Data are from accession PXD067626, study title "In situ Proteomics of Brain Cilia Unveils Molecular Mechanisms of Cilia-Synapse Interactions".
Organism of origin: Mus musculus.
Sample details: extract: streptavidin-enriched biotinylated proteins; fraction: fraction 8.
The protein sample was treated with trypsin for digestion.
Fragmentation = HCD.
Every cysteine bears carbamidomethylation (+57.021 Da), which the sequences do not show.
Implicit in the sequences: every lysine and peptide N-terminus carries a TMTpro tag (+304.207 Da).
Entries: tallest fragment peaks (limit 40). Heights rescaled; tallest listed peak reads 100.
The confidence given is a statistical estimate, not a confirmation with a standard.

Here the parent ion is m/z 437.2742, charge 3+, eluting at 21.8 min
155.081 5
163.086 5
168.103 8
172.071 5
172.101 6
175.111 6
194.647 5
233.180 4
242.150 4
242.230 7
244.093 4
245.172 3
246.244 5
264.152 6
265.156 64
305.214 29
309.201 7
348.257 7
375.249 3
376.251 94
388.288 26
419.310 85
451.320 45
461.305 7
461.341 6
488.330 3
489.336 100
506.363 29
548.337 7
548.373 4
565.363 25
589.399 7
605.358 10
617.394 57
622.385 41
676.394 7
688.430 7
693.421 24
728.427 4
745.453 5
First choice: ALQAGNK
P(correct): 99%
Molecular formula: C45[13C]14H102N12[15N]4O16
Explained intensity: 63%
Backbone bonds with an ion: 6 of 6
From protein: Talin-2 (Tln2, Q71LX4)
Organism: Mus musculus
Observed mass: 1308.801 Da
Specificity: one end was not made by the enzyme
Order not fixed by the main ion series: none
Explained peaks:
155.081 5 [unknown]
163.086 5 [unknown]
168.103 8 [unknown]
172.071 5 [GN internal]
172.101 6 [unknown]
175.111 6 [unknown]
194.647 5 [unknown]
233.180 4 [unknown]
242.150 4 [LQ internal]
242.230 7 [unknown]
244.093 4 [unknown]
245.172 3 [unknown]
246.244 5 [unknown]
264.152 6 [unknown]
265.156 64 [unknown]
305.214 29 [intact tag]
309.201 7 [unknown]
348.257 7 [a(1)]
375.249 3 [unknown]
376.251 94 [b(1)]
388.288 26 [unknown]
419.310 85 [unknown]
451.320 45 [y(1)]
461.305 7 [unknown]
461.341 6 [a(2)]
488.330 3 [unknown]
489.336 100 [b(2)]
506.363 29 [unknown]
548.337 7 [y(2)-NH3]
548.373 4 [unknown]
565.363 25 [y(2)]
589.399 7 [a(3)]
605.358 10 [y(3)-NH3]
617.394 57 [b(3)]
622.385 41 [y(3)]
676.394 7 [y(4)-NH3]
688.430 7 [b(4)]
693.421 24 [y(4)]
728.427 4 [b(5)-NH3]
745.453 5 [b(5)]